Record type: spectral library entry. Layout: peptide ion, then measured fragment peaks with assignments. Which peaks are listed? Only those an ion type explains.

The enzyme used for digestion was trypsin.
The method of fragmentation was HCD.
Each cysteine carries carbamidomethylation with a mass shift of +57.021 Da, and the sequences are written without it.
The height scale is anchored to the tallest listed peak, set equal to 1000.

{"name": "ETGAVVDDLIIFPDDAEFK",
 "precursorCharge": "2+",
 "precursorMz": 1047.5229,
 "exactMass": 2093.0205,
 "mz": [147.113, 213.087, 228.135, 229.119, 230.114, 231.097, 270.109, 288.119, 294.181, 328.114, 329.182, 331.161, 341.147, 342.204, 344.143, 359.156, 430.229, 440.213, 457.232, 458.228, 494.261, 528.193, 539.282, 609.290, 675.264, 769.340, 787.356, 821.367, 882.407, 900.432, 968.435, 1081.516, 1194.595, 1307.677, 1422.719, 1537.750, 1636.814, 1735.866],
 "I": [62, 89, 106, 71, 107, 71, 81, 132, 120, 70, 138, 68, 250, 67, 63, 228, 121, 227, 70, 201, 131, 237, 143, 176, 208, 116, 85, 1000, 68, 70, 597, 416, 273, 101, 63, 252, 150, 86],
 "assignment": ["y1", "b2-H2O", "internal-GAV", "internal-DL", "internal-TGA", "b2", "b3-H2O", "b3", "y2", "internal-PDD", "internal-TGAV", "a4", "b4-H2O", "internal-DLI", "internal-DDL", "b4", "a5", "b5-H2O", "internal-DDLI", "b5", "y4", "internal-PDDAE", "b6-H2O", "y5", "internal-PDDAEF", "b8-H2O", "b8", "y7", "b9-H2O", "b9", "y8", "y9", "y10", "y11", "y12", "y13", "y14", "y15"]}
Confidence: 0.99

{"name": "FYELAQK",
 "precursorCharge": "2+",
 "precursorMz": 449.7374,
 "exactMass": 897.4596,
 "mz": [84.045, 84.082, 86.097, 101.072, 102.056, 120.081, 129.103, 130.087, 136.076, 147.113, 258.144, 283.145, 329.182, 346.209, 459.291, 588.338, 751.393],
 "I": [211, 215, 844, 246, 183, 1000, 251, 125, 588, 198, 50, 209, 45, 61, 52, 82, 52],
 "assignment": ["E-H2O immonium", "K-NH3 immonium", "L/I immonium", "Q immonium", "E immonium", "F immonium", "y1-H2O", "y1-NH3", "Y immonium", "y1", "y2-NH3", "a2", "y3-NH3", "y3", "y4", "y5", "y6"]}
Confidence: 0.98